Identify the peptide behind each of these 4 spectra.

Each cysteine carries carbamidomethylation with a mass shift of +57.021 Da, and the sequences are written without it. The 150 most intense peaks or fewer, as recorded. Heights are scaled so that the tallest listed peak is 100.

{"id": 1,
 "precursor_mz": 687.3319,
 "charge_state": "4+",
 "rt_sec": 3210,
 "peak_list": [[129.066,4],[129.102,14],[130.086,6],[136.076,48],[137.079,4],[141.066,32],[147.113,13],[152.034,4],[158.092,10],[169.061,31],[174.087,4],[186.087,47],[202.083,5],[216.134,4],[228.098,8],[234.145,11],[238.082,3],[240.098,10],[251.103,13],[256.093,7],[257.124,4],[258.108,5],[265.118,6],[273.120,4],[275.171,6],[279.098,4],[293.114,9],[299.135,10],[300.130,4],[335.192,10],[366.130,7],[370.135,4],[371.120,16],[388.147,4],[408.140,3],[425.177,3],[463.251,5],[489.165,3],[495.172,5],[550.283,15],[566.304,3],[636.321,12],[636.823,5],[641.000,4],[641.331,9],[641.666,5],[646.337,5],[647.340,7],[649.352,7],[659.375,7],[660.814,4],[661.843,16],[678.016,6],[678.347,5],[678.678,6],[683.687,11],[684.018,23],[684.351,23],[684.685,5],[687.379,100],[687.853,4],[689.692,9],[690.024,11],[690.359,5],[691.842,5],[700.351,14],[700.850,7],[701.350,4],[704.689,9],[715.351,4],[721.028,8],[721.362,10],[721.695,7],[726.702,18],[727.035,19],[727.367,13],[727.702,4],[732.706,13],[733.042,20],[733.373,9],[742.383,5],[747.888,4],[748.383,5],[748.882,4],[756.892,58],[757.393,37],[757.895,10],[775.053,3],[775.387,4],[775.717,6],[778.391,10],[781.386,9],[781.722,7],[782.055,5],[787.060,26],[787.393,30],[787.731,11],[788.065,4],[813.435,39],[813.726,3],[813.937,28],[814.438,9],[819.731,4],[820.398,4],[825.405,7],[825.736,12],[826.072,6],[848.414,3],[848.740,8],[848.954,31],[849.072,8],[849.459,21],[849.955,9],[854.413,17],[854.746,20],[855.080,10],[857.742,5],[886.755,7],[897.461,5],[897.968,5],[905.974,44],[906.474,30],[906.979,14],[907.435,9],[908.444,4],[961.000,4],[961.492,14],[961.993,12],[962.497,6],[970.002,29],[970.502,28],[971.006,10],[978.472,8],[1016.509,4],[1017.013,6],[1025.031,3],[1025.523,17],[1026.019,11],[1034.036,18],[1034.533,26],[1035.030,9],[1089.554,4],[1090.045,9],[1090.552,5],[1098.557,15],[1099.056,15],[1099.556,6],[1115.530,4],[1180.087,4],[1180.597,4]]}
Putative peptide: ANSDYEQQNAILQRHAEEVSGATSK (confidence 99%)
Molecular formula: C113H180N36O44; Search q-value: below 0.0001; From protein: High mobility group protein 20A (LOC113499039, A0A7E5W3G0)
Explained peaks: 756.892 = y14^2, 136.076 = imm(Y), 186.087 = b2, 905.974 = y17^2, 813.435 = y15^2, 757.393 = y14^2 isotope, 169.061 = b2-NH3, 848.954 = y16^2, 906.474 = y17^2 isotope, 787.393 = y21^3 isotope, 970.002 = y18^2, 813.937 = y15^2 isotope, 970.502 = y18^2 isotope, 1034.533 = y19^2 isotope, 787.060 = y21^3, 849.459 = y16^2 isotope, 733.042 = y20^3 isotope, 854.746 = y23^3 isotope, 1034.036 = y19^2, 854.413 = y23^3, 1025.523 = y19-NH3^2, 371.120 = b4-NH3, 1099.056 = y20^2 isotope, 550.283 = y6, 1098.557 = y20^2, 700.351 = y13^2, 129.102 = y1-H2O, 961.492 = y18-NH3^2, 906.979 = y17^2 2nd isotope, 732.706 = y20^3, 147.113 = y1, 251.103 = internal DY-CO, 961.993 = y18-NH3^2 isotope, 825.736 = y22^3 isotope, 636.321 = y12^2, 690.024 = y19^3 isotope, 234.145 = y2, 1026.019 = y19-NH3^2 isotope, 787.731 = y21^3 2nd isotope, 971.006 = y18^2 2nd isotope, 335.192 = y3, 778.391 = y8, 158.092 = a2, 855.080 = y23^3 2nd isotope, 757.895 = y14^2 2nd isotope, 240.098 = internal EQ-H2O, 689.692 = y19^3, 733.373 = y20^3 2nd isotope, 1090.045 = y20-NH3^2, 293.114 = internal YE, 814.438 = y15^2 2nd isotope, 907.435 = y9, 849.955 = y16^2 2nd isotope, 1035.030 = y19^2 2nd isotope, 978.472 = y10, 700.850 = y13^2 isotope, 256.093 = b3-NH3, 825.405 = y22^3, 366.130 = internal SDY, 649.352 = y7, 130.086 = y1-NH3, 1099.556 = y20^2 2nd isotope, 265.118 = internal YE-CO, 962.497 = y18-NH3^2 2nd isotope, 826.072 = y22^3 2nd isotope, 691.842 = y13-NH3^2, 897.461 = y17-NH3^2, 690.359 = y19^3 2nd isotope, 463.251 = y5, 897.968 = y17-NH3^2 isotope, 1090.552 = y20-NH3^2 isotope, 202.083 = internal NS, 495.172 = internal SDYE, 748.383 = y14-NH3^2, 258.108 = internal EQ, 636.823 = y12^2 isotope, 273.120 = b3, 747.888 = y14-H2O^2, 1089.554 = y20-H2O^2, 388.147 = b4, 279.098 = internal DY, 1180.087 = y21^2, 216.134 = y2-H2O, 370.135 = b4-H2O, 961.000 = y18-H2O^2, 257.124 = internal QQ, 1115.530 = y11, 1180.597 = y21^2 isotope, 748.882 = y14-NH3^2 isotope, 129.066 = internal GA, 701.350 = y13^2 2nd isotope, 174.087 = internal NS-CO, 788.065 = y21^3 3rd isotope, 908.444 = y9 isotope, 137.079 = imm(Y) isotope, 566.304 = y16^3, 408.140 = internal DYE, 1025.031 = y19-H2O^2

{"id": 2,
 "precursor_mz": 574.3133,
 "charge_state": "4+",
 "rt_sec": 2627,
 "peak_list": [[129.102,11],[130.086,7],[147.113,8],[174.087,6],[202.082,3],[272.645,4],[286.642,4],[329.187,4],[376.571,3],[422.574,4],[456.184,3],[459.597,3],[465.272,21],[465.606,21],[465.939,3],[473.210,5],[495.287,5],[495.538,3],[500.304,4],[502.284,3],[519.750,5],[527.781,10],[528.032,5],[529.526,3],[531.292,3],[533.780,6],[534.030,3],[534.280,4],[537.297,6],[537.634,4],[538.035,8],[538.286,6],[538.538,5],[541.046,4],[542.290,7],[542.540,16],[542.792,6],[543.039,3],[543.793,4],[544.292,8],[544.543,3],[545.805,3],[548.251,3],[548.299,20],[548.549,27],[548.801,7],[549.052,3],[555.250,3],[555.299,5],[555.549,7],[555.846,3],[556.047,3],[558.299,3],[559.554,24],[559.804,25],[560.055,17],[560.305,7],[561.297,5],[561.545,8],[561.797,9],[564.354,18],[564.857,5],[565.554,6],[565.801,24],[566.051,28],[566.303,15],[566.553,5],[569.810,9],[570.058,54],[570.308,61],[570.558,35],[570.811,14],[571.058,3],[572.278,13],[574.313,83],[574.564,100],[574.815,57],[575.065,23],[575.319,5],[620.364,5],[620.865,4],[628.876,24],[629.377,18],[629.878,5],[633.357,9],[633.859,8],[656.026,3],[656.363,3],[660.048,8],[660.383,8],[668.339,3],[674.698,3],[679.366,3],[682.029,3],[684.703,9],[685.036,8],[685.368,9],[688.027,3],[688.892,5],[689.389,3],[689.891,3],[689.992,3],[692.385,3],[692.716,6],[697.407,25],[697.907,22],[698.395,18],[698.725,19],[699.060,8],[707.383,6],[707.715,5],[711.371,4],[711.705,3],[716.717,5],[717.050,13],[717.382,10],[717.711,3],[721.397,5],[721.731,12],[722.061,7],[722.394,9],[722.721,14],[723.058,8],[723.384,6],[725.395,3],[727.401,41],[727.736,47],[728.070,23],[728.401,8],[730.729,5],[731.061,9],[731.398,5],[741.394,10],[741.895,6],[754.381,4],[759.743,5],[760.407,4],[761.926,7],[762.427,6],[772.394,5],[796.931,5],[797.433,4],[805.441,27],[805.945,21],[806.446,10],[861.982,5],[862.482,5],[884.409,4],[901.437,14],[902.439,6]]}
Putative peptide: NSDRVLSEHELRVQRSLQK (confidence 99%)
Molecular formula: C95H164N34O32; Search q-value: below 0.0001; From protein: Serine/arginine repetitive matrix protein 2 isoform X2 (LOC113494532, A0A7E5VKI5)
Explained peaks: 574.564 = precursor^4 isotope, 574.313 = precursor^4, 570.308 = precursor-NH3^4 isotope, 574.815 = precursor^4 2nd isotope, 570.058 = precursor-NH3^4, 727.736 = y18^3 isotope, 727.401 = y18^3, 570.558 = precursor-NH3^4 2nd isotope, 805.441 = y13^2, 697.407 = y11^2, 628.876 = y10^2, 728.070 = y18^3 2nd isotope, 575.065 = precursor^4 3rd isotope, 697.907 = y11^2 isotope, 465.272 = y11^3, 465.606 = y11^3 isotope, 805.945 = y13^2 isotope, 698.725 = y17^3 isotope, 564.354 = y9^2, 698.395 = y17^3, 629.377 = y10^2 isotope, 570.811 = precursor-NH3^4 3rd isotope, 901.437 = b8, 572.278 = b5, 129.102 = y1-H2O, 806.446 = y13^2 2nd isotope, 569.810 = precursor-H2O^4, 699.060 = y17^3 2nd isotope, 660.048 = y16^3, 728.401 = y18^3 3rd isotope, 147.113 = y1, 660.383 = y16^3 isotope, 761.926 = y12^2, 130.086 = y1-NH3, 762.427 = y12^2 isotope, 537.297 = y13^3, 902.439 = b8 isotope, 174.087 = a2, 620.364 = y10-NH3^2, 796.931 = y13-NH3^2, 495.287 = y16^4, 716.717 = b18^3, 629.878 = y10^2 2nd isotope, 473.210 = b4, 861.982 = y14^2, 564.857 = y9^2 isotope, 772.394 = b7, 862.482 = y14^2 isotope, 519.750 = b9^2, 688.892 = y11-NH3^2, 537.634 = y13^3 isotope, 286.642 = b5^2, 884.409 = b8-NH3, 620.865 = y10-NH3^2 isotope, 754.381 = b7-H2O, 797.433 = y13-NH3^2 isotope, 689.389 = y11-NH3^2 isotope, 456.184 = b4-NH3, 689.891 = y11-NH3^2 2nd isotope, 555.250 = b5-NH3, 555.846 = y9-NH3^2, 376.571 = y9^3, 668.339 = b6-NH3, 465.939 = y11^3 2nd isotope, 545.805 = y18^4, 202.082 = b2, 495.538 = y16^4 isotope

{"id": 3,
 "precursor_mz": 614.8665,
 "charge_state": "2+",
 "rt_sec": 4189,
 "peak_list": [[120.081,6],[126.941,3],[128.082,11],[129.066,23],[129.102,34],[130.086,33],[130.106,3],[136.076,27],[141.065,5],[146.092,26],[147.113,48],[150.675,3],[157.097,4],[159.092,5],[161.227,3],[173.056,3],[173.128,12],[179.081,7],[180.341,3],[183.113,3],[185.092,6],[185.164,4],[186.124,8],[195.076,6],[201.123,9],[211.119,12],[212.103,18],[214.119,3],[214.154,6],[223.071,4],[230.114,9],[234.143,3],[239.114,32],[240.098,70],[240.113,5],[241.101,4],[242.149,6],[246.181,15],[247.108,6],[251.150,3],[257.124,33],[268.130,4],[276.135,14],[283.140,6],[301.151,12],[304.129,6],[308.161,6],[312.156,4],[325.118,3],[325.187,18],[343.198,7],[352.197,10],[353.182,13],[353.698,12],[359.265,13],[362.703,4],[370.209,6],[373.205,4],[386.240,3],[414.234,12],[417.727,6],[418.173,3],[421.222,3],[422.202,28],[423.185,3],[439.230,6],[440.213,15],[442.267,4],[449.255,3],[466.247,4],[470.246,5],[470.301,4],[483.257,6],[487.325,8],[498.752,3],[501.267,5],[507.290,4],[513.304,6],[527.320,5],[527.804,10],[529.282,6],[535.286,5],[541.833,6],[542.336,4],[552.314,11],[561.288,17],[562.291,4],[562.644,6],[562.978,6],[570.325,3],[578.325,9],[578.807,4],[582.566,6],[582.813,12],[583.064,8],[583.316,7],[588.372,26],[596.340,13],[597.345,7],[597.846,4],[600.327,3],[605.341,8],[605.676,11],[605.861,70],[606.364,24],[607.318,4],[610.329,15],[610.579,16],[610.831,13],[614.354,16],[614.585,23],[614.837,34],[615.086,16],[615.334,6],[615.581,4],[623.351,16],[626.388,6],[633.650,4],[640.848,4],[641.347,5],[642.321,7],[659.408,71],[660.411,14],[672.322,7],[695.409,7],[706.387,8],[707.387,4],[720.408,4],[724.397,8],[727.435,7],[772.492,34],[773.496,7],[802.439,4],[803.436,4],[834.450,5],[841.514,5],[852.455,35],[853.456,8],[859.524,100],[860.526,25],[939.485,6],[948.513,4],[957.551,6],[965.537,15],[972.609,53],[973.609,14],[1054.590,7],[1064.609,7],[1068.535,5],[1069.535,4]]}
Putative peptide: QQISLATQLVK (confidence 99%)
Molecular formula: C54H97N15O17; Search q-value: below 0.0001; From protein: T-complex protein 1 subunit epsilon (LOC113504153, A0A7E5WP28)
Explained peaks: 859.524 = y8, 659.408 = y6, 605.861 = precursor-H2O^2, 240.098 = b2-NH3, 972.609 = y9, 147.113 = y1, 852.455 = b8-H2O, 129.102 = y1-H2O, 772.492 = y7, 130.086 = y1-NH3, 257.124 = b2, 239.114 = b2-H2O, 588.372 = y5, 860.526 = y8 isotope, 606.364 = precursor-H2O^2 isotope, 212.103 = internal TQ-H2O, 325.187 = internal TQL-H2O, 623.351 = b6-H2O, 965.537 = b9-H2O, 246.181 = y2, 440.213 = b4-NH3, 973.609 = y9 isotope, 660.411 = y6 isotope, 359.265 = y3, 353.182 = b3-NH3, 414.234 = internal LATQ, 301.151 = internal ATQ, 173.128 = internal IS-CO, 552.314 = b5-H2O, 352.197 = b3-H2O, 201.123 = internal IS, 230.114 = internal TQ, 724.397 = b7-H2O, 487.325 = y4, 853.456 = b8-H2O isotope, 1064.609 = b10-H2O, 343.198 = internal TQL, 773.496 = y7 isotope, 283.140 = internal ATQ-H2O, 541.833 = y10-H2O^2, 439.230 = b4-H2O, 370.209 = b3, 214.154 = internal QI-CO, 242.149 = internal QI, 841.514 = y8-H2O, 470.301 = y4-NH3, 542.336 = y10-H2O^2 isotope, 373.205 = internal SLAT, 241.101 = b2-NH3 isotope, 442.267 = internal QISL, 130.106 = y1-H2O isotope, 570.325 = b5, 183.113 = internal IS-H2O

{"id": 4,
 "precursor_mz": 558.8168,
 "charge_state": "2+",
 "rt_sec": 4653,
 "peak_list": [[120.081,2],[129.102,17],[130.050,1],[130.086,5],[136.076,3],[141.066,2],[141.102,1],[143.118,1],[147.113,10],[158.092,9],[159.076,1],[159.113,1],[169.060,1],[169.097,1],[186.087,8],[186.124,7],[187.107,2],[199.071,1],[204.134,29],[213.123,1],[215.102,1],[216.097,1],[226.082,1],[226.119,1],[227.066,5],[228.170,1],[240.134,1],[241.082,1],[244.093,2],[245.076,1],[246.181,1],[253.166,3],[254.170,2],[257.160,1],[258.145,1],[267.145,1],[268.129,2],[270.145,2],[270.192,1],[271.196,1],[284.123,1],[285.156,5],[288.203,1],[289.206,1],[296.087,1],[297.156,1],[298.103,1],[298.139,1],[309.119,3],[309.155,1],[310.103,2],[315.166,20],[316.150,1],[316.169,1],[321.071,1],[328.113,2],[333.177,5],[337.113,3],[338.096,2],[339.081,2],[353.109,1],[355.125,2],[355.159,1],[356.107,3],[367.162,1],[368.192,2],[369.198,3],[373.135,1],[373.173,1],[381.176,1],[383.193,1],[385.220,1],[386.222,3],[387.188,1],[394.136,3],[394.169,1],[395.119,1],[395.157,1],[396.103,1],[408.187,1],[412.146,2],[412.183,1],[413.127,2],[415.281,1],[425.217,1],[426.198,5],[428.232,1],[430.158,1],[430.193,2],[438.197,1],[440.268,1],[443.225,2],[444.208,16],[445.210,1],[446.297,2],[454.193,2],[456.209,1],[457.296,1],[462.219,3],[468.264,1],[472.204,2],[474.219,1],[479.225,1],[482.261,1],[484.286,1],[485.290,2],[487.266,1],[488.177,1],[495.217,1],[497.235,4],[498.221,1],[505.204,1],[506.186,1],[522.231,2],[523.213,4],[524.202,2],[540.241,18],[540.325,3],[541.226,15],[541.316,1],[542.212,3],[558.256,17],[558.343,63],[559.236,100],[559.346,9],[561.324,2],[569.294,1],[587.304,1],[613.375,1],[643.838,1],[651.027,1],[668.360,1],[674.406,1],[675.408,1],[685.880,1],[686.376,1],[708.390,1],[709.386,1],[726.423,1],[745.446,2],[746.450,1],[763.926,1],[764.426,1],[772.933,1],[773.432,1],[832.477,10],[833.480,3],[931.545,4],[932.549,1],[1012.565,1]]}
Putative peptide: NAVSAIDSLVK (confidence 99%)
Molecular formula: C48H85N13O17; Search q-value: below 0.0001; From protein: Titin homolog (LOC113500926, A0A7E5WB68)
Explained peaks: 129.102 = y1-H2O, 832.477 = y8, 147.113 = y1, 158.092 = a2, 186.087 = b2, 426.198 = b5-NH3, 130.086 = y1-NH3, 285.156 = b3, 931.545 = y9, 833.480 = y8 isotope, 745.446 = y7, 443.225 = b5, 446.297 = y4, 268.129 = b3-NH3, 561.324 = y5, 674.406 = y6, 240.134 = internal AVS-H2O, 932.549 = y9 isotope, 298.139 = internal IDS-H2O, 246.181 = y2, 355.159 = b4-NH3, 316.150 = internal IDS, 228.170 = y2-H2O, 267.145 = b3-H2O, 169.060 = b2-NH3, 387.188 = internal SAID, 258.145 = internal AVS, 425.217 = b5-H2O, 257.160 = a3, 675.408 = y6 isotope, 746.450 = y7 isotope

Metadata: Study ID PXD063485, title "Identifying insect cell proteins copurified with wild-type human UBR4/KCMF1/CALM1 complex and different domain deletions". Organism of origin: Trichoplusia ni. Sample details: strain: High Five cells; material: purified recombinant human UBR4/KCMF1/CALM1 complex with copurified insect proteins; extract: HisTrap affinity and size-exclusion purification. Proteins were proteolysed with trypsin. Spectra were acquired by HCD fragmentation; the instrument was Orbitrap Exploris 480.